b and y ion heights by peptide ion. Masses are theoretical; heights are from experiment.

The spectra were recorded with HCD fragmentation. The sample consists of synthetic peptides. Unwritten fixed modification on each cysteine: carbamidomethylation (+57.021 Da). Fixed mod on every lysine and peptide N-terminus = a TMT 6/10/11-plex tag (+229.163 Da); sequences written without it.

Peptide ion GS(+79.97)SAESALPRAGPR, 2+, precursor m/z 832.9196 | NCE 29
Masse 175.119, Int. 90 [y1]; Masse 272.172, Int. 17 [y2]; Masse 287.192, Int. 45 [b1]; Masse 329.193, Int. 33 [y3]; Masse 400.230, Int. 48 [y4]; Masse 454.190, Int. 28 [b2]; Masse 462.772, Int. 8 [y9(2+)]; Masse 541.222, Int. 7 [b3]; Masse 556.331, Int. 8 [y5]; Masse 606.328, Int. 42 [y12(2+)];
Masse 612.259, Int. 16 [b4]; Masse 653.384, Int. 100 [y6]; Masse 741.302, Int. 46 [b5]; Masse 745.864, Int. 9 [b13(2+)]; Masse 837.505, Int. 12 [y8]; Masse 924.537, Int. 62 [y9]; Masse 1012.455, Int. 35 [b8]; Masse 1211.649, Int. 32 [y12]

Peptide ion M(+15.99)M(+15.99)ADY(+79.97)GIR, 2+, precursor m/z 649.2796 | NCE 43
Masse 175.119, Int. 98 [y1]; Masse 288.203, Int. 7 [y2]; Masse 345.224, Int. 9 [y3]; Masse 377.206, Int. 7 [b1]; Masse 588.254, Int. 100 [y4]; Masse 595.278, Int. 2 [b3]; Masse 703.281, Int. 8 [y5]; Masse 710.305, Int. 4 [b4]; Masse 774.318, Int. 25 [y6]; Masse 921.354, Int. 2 [y7]

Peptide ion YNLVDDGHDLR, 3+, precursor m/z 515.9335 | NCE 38
Masse 175.119, Int. 12 [y1]; Masse 270.648, Int. 12 [y4(2+)]; Masse 288.203, Int. 53 [y2]; Masse 299.159, Int. 7 [y5(2+)]; Masse 356.672, Int. 4 [y6(2+)]; Masse 393.234, Int. 17 [b1]; Masse 403.230, Int. 13 [y3]; Masse 414.186, Int. 2 [y7(2+)]; Masse 507.276, Int. 100 [b2]; Masse 540.289, Int. 5 [y4];
Masse 597.310, Int. 24 [y5]; Masse 620.361, Int. 46 [b3]; Masse 712.337, Int. 12 [y6]; Masse 719.429, Int. 3 [b4]; Masse 827.364, Int. 24 [y7]; Masse 834.456, Int. 5 [b5]; Masse 926.433, Int. 3 [y8]; Masse 949.483, Int. 3 [b6]; Masse 1006.504, Int. 3 [b7]

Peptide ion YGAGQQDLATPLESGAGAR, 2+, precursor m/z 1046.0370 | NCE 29
Masse 175.119, Int. 18 [y1]; Masse 246.156, Int. 2 [y2]; Masse 303.178, Int. 5 [y3]; Masse 374.215, Int. 4 [y4]; Masse 393.234, Int. 42 [b1]; Masse 431.236, Int. 8 [y5]; Masse 450.255, Int. 21 [b2]; Masse 518.268, Int. 45 [y6]; Masse 521.292, Int. 29 [b3]; Masse 578.314, Int. 14 [b4];
Masse 647.311, Int. 8 [y7]; Masse 706.372, Int. 27 [b5]; Masse 760.395, Int. 3 [y8]; Masse 834.431, Int. 19 [b6]; Masse 857.448, Int. 69 [y9]; Masse 949.458, Int. 100 [b7]; Masse 958.495, Int. 30 [y10]; Masse 1029.532, Int. 30 [y11]; Masse 1062.542, Int. 27 [b8]; Masse 1133.579, Int. 44 [b9];
Masse 1142.616, Int. 93 [y12]; Masse 1234.627, Int. 57 [b10]; Masse 1257.643, Int. 22 [y13]; Masse 1385.702, Int. 19 [y14]; Masse 1444.763, Int. 6 [b12]; Masse 1513.760, Int. 7 [y15]; Masse 1570.782, Int. 23 [y16]; Masse 1573.806, Int. 17 [b13]; Masse 1641.819, Int. 9 [y17]; Masse 1660.838, Int. 4 [b14];
Masse 1698.841, Int. 36 [y18]; Masse 1916.955, Int. 7 [b18]

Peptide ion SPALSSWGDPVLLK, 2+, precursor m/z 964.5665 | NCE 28
Masse 317.202, Int. 44 [b1]; Masse 376.276, Int. 37 [y1]; Masse 485.292, Int. 9 [b3]; Masse 489.360, Int. 19 [y2]; Masse 598.376, Int. 18 [b4]; Masse 602.444, Int. 15 [y3]; Masse 685.408, Int. 11 [b5]; Masse 701.512, Int. 2 [y4]; Masse 772.440, Int. 10 [b6]; Masse 798.565, Int. 100 [y5];
Masse 806.469, Int. 13 [y13(2+)]; Masse 913.592, Int. 4 [y6]; Masse 958.520, Int. 9 [b7]; Masse 970.613, Int. 15 [y7]; Masse 1015.541, Int. 4 [b8]; Masse 1130.568, Int. 61 [b9]; Masse 1156.693, Int. 7 [y8]; Masse 1243.725, Int. 6 [y9]; Masse 1326.689, Int. 6 [b11]; Masse 1330.757, Int. 7 [y10];
Masse 1439.773, Int. 5 [b12]; Masse 1443.841, Int. 2 [y11]; Masse 1552.857, Int. 4 [b13]; Masse 1611.931, Int. 8 [y13]

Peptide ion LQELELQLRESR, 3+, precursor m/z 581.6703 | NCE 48
Masse 175.119, Int. 51 [y1]; Masse 262.151, Int. 81 [y2]; Masse 274.151, Int. 2 [y4(2+)]; Masse 330.693, Int. 4 [y5(2+)]; Masse 343.254, Int. 58 [b1]; Masse 391.194, Int. 19 [y3]; Masse 451.264, Int. 11 [y7(2+)]; Masse 471.313, Int. 63 [b2]; Masse 515.786, Int. 2 [y8(2+)]; Masse 600.355, Int. 100 [b3];
Masse 636.849, Int. 2 [y10(2+)]; Masse 660.379, Int. 1 [y5]; Masse 676.909, Int. 2 [b9(2+)]; Masse 700.878, Int. 3 [y11(2+)]; Masse 713.440, Int. 23 [b4]; Masse 842.482, Int. 25 [b5]; Masse 901.521, Int. 1 [y7]; Masse 955.566, Int. 2 [b6]; Masse 1030.564, Int. 2 [y8]; Masse 1083.625, Int. 2 [b7]

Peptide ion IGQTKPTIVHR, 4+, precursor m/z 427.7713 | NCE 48
Masse 156.593, Int. 3 [y2(2+)]; Masse 175.119, Int. 62 [y1]; Masse 312.178, Int. 22 [y2]; Masse 343.254, Int. 68 [b1]; Masse 400.276, Int. 100 [b2]; Masse 411.246, Int. 29 [y3]; Masse 493.824, Int. 10 [b5(2+)]; Masse 524.330, Int. 15 [y4]; Masse 528.334, Int. 29 [b3]; Masse 625.378, Int. 16 [y5];
Masse 629.382, Int. 6 [b4]; Masse 722.431, Int. 15 [y6]

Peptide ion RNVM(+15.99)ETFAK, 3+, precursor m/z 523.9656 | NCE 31
Masse 193.639, Int. 4 [b1(2+)]; Masse 250.661, Int. 16 [b2(2+)]; Masse 297.694, Int. 9 [y3(2+)]; Masse 300.195, Int. 5 [b3(2+)]; Masse 348.218, Int. 2 [y4(2+)]; Masse 373.713, Int. 9 [b4(2+)]; Masse 376.276, Int. 64 [y1]; Masse 386.271, Int. 4 [b1]; Masse 438.234, Int. 30 [b5(2+)]; Masse 447.313, Int. 100 [y2];
Masse 488.758, Int. 30 [b6(2+)]; Masse 562.292, Int. 16 [b7(2+)]; Masse 594.381, Int. 71 [y3]; Masse 597.811, Int. 7 [b8(2+)]; Masse 599.383, Int. 4 [b3]; Masse 695.429, Int. 43 [y4]; Masse 824.472, Int. 18 [y5]; Masse 875.461, Int. 4 [b5]; Masse 976.508, Int. 2 [b6]; Masse 1070.575, Int. 2 [y7];
Masse 1194.614, Int. 2 [b8]

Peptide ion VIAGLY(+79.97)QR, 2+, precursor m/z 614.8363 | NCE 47
Masse 175.119, Int. 81 [y1]; Masse 303.178, Int. 14 [y2]; Masse 329.239, Int. 100 [b1]; Masse 442.323, Int. 44 [b2]; Masse 513.360, Int. 34 [b3]; Masse 546.207, Int. 6 [y3]; Masse 570.381, Int. 85 [b4]; Masse 659.291, Int. 3 [y4]; Masse 683.465, Int. 21 [b5]; Masse 716.313, Int. 11 [y5];
Masse 787.350, Int. 14 [y6]; Masse 900.434, Int. 8 [y7]; Masse 926.495, Int. 2 [b6]

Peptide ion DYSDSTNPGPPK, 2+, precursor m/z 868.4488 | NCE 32
Masse 345.197, Int. 19 [b1]; Masse 376.276, Int. 15 [y1]; Masse 473.328, Int. 13 [y2]; Masse 508.260, Int. 9 [b2]; Masse 570.381, Int. 57 [y3]; Masse 595.292, Int. 7 [b3]; Masse 627.403, Int. 17 [y4]; Masse 710.319, Int. 48 [b4]; Masse 724.456, Int. 100 [y5]; Masse 797.352, Int. 11 [b5];
Masse 838.498, Int. 11 [y6]; Masse 898.399, Int. 16 [b6]; Masse 939.546, Int. 5 [y7]; Masse 1012.442, Int. 66 [b7]; Masse 1026.578, Int. 22 [y8]; Masse 1109.495, Int. 4 [b8]; Masse 1141.605, Int. 3 [y9]; Masse 1166.516, Int. 26 [b9]; Masse 1228.637, Int. 5 [y10]; Masse 1263.569, Int. 2 [b10];
Masse 1391.700, Int. 5 [y11]

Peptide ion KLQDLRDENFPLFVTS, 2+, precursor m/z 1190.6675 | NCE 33
Masse 207.098, Int. 6 [y2]; Masse 587.428, Int. 28 [b1]; Masse 663.371, Int. 13 [y6]; Masse 700.512, Int. 10 [b2]; Masse 728.930, Int. 10 [b8(2+)]; Masse 785.951, Int. 20 [b9(2+)]; Masse 810.440, Int. 5 [y7]; Masse 828.571, Int. 8 [b3]; Masse 859.486, Int. 36 [b10(2+)]; Masse 908.012, Int. 20 [b11(2+)];
Masse 943.598, Int. 100 [b4]; Masse 964.554, Int. 62 [b12(2+)]; Masse 1038.088, Int. 99 [b13(2+)]; Masse 1087.622, Int. 69 [b14(2+)]; Masse 1138.146, Int. 26 [b15(2+)]; Masse 1324.653, Int. 3 [y11]; Masse 1327.810, Int. 5 [b7]; Masse 1437.737, Int. 43 [y12]; Masse 1552.764, Int. 3 [y13]; Masse 1717.964, Int. 4 [b10]

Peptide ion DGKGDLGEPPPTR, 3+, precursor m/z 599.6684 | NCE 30
Masse 175.119, Int. 11 [y1]; Masse 284.166, Int. 2 [y5(2+)]; Masse 345.197, Int. 6 [b1]; Masse 380.242, Int. 1 [b3(2+)]; Masse 408.753, Int. 1 [b4(2+)]; Masse 466.266, Int. 55 [b5(2+)]; Masse 470.272, Int. 2 [y4]; Masse 522.808, Int. 6 [b6(2+)]; Masse 551.319, Int. 7 [b7(2+)]; Masse 567.325, Int. 55 [y5];
Masse 615.840, Int. 100 [b8(2+)]; Masse 664.367, Int. 7 [b9(2+)]; Masse 712.893, Int. 1 [b10(2+)]; Masse 726.904, Int. 11 [y12(2+)]; Masse 753.389, Int. 4 [y7]; Masse 811.943, Int. 7 [b12(2+)]; Masse 866.473, Int. 20 [y8]; Masse 1230.673, Int. 4 [b8]